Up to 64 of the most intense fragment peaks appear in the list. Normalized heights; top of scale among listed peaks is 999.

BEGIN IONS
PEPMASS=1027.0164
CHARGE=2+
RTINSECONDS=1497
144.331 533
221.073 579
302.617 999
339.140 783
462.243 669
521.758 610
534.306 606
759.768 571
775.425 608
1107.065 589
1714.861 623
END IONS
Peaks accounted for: 339.140 [b3], 1714.861 [y15], 775.425 [y7]
Proposed peptides:
* SNHPEIQETIEKEGQVSK | 0.60

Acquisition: The biological material was derived from Aspergillus brasiliensis CBS 101740. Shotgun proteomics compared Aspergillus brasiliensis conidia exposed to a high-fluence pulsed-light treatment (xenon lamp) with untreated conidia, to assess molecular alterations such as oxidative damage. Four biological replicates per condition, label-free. Recorded for this sample: strain: CBS 101740; material: conidia; treatment: untreated control; dose: 0 J/cm2. Digest: trypsin. Run on Q Exactive HF.